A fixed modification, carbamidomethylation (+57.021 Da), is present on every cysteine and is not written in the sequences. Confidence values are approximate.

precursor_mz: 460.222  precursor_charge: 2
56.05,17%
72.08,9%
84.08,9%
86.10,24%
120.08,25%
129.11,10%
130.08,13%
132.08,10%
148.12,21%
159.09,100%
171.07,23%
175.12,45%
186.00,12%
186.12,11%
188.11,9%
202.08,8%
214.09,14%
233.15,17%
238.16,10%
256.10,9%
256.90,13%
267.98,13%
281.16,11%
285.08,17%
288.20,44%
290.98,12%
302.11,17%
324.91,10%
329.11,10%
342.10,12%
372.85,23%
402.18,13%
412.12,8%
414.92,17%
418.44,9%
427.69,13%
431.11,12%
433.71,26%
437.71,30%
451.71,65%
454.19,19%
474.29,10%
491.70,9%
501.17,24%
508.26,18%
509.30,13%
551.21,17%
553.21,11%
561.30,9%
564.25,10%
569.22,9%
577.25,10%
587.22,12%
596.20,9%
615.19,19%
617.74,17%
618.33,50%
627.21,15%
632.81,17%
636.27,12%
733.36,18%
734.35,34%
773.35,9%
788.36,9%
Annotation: y1 +R at 175.12, y2 +L at 288.20, y3 +W at 474.29, y4 +S at 561.30, y4^2 at 281.16, y5 +G at 618.33, y6 +D at 733.36, b2 +WD at 302.11, parent-NH3^2 at 451.71, imm(L/I) at 86.10, imm(R) at 129.11, imm(W) at 159.09
Candidate sequences:
- WDGSWLR | 99%
Modifications: none; Theoretical neutral mass: 918.4348 Da; Share of listed intensity explained: 35%; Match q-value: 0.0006; Protein: Cytochrome B (norB, I3R6L7); Measured neutral mass: 918.429 Da

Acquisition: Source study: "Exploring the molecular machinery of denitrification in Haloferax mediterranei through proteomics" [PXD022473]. Source species: Haloferax mediterranei ATCC 33500. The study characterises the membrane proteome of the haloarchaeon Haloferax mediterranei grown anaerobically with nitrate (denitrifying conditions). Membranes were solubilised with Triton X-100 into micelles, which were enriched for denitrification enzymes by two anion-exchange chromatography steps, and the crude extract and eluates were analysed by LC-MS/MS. Conditions of this sample: strain: R-4 (ATCC 33500); material: membrane fraction (detergent micelles); genotype: wild type; treatment: anaerobic with 50 mM nitrate (denitrifying); time: 6 days anaerobic incubation; medium: 20% salt water with 0.5% yeast extract; extract: Triton X-100 solubilised membrane proteins; method: reversed-phase peptide LC, positive ESI QTOF, Auto MS/MS. enzyme=trypsin. Frag. method: CID.